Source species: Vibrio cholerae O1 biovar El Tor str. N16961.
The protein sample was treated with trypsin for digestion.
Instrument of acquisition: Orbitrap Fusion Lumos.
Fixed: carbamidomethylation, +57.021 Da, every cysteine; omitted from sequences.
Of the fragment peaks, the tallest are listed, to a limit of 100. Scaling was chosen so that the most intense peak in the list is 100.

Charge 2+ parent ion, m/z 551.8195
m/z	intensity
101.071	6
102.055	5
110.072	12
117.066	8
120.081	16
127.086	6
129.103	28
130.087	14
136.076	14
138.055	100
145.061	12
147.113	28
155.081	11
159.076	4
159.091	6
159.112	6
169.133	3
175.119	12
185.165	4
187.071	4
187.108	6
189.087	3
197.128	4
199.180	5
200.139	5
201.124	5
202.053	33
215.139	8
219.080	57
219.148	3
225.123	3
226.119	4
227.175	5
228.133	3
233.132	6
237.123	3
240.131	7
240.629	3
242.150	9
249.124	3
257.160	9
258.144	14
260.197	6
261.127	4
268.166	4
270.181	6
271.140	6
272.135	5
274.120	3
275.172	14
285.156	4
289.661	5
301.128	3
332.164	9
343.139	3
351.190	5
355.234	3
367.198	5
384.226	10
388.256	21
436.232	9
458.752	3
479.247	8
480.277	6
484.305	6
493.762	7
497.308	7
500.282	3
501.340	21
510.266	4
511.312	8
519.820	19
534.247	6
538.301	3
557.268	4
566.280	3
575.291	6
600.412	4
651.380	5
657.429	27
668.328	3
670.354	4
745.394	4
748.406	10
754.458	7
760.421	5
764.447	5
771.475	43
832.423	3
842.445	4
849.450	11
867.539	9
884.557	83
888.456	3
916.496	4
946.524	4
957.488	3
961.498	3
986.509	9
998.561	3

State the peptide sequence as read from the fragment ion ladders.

Neutral mass 1101.624 Da (precursor m/z 551.8195, 2+).

y ladder as read from the C-terminus, with water plus a proton (19.018) as the base:
y1 147.113: +128.095 = K
y2 275.172: +128.059 = Q
y3 388.256: +113.084 = L/I
y4 501.340: +113.084 = L/I
y5 600.412: +99.072 = V
y6 657.429: +57.017 = G
y7 771.475: +114.046 = N
y8 884.557: +113.082 = L/I
Beyond the last y ion, up to the whole peptide (MH+): 218.07 = a gap consistent with A + M(+15.99), or M + S

Series: b; read from: N-terminus; start: a proton (1.007):
b2 219.080: +218.073 = a gap consistent with A + M(+15.99), or M + S
b3 332.164: +113.084 = L/I

That gives {218.073}LNGVLLQK; these steps do not settle the rest. L stands for leucine or isoleucine, which have the same mass.

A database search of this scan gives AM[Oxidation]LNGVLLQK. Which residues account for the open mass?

- AM[Oxidation]: calculated 218.073, observed 218.073
The whole peptide comes to 1101.622 Da, against 1101.624 measured.

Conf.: 99%
Fragment matches: 147.113 -> y1 +K, 275.172 -> y2 +Q, 388.256 -> y3 +L, 501.340 -> y4 +L, 600.412 -> y5 +V, 657.429 -> y6 +G, 771.475 -> y7 +N, 884.557 -> y8 +L, 219.080 -> b2 +AM[Oxidation], 332.164 -> b3 +L, 129.103 -> y1-H2O, 130.087 -> y1-NH3, 257.160 -> y2-H2O, 258.144 -> y2-NH3, 867.539 -> y8-NH3, 155.081 -> b2-CH4SO, 268.166 -> b3-CH4SO, 538.301 -> b6-CH4SO, 651.380 -> b7-CH4SO, 519.820 -> parent-CH4SO 2+, 270.181 -> int GVL, 271.140 -> int NGV, 285.156 -> int LNG, 355.234 -> int LLQ, 384.226 -> int LNGV, 101.071 -> imm(Q)